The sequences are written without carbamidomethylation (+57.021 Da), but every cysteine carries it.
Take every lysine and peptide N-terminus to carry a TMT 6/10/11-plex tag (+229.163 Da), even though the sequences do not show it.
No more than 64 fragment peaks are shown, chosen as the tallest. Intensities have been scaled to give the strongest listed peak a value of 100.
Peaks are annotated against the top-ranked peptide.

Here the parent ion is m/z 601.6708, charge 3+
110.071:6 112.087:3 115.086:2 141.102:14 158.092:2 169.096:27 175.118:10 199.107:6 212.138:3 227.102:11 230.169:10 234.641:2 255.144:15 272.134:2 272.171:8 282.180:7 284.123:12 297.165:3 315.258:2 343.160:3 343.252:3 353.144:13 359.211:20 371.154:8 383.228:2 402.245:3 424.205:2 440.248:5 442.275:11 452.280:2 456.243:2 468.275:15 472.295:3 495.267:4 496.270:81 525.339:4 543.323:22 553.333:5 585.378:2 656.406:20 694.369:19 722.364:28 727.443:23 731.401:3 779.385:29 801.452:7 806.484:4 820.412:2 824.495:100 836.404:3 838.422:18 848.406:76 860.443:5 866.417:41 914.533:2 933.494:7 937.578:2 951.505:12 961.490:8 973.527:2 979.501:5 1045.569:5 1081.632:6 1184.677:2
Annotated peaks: y1+ (175.118), y2+ (272.171), y4+ (442.275), y5+ (543.323), y6+ (656.406), y7+ (727.443), y8+ (824.495), y9+ (937.578), y11+ (1081.632), b1+ (359.211), b2+ (496.270), b3++ (297.165), b4+ (722.364), b5+ (779.385), b6+ (866.417), b7+ (979.501), y1-NH3+ (158.092), y2-NH3+ (255.144), y8-H2O+ (806.484), b6-H2O+ (848.406), b7-H2O+ (961.490), a2+ (468.275), a4+ (694.369), a6+ (838.422), a7+ (951.505), int PA-CO (141.102), int PA (169.096), int PE-CO (199.107), int PE (227.102), int IPA (282.180), int PEG (284.123), int PEGS (371.154), int PALT (383.228), int PALTG (440.248), int PALTGL (553.333), imm. H (110.071), imm. R-NH3 (112.087), tag ion (230.169)
Top hit: EHPEGSIPALTGLPR, high, 99%
Modified residues: only the fixed ones; Chemical formula: C77[13C]4H132N21[15N]O24; Calculated monoisotopic mass: 1801.9889 Da; Precursor mass error: +0.9 ppm; Cleavages seen: 13 of 14; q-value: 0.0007; Protein: Choline/carnitine acyltransferase domain-containing protein (NEMVEDRAFT_v1g244361, A7SCT1); Protein positions: 384-398; Measured neutral mass: 1801.991 Da; Order taken from the database: G12-L13

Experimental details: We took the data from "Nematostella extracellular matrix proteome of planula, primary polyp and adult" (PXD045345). This sample is of Nematostella vectensis origin. Sample details: material: decellularized mesoglea (extracellular matrix). Proteolysis: trypsin. MS/MS acquired on Q Exactive.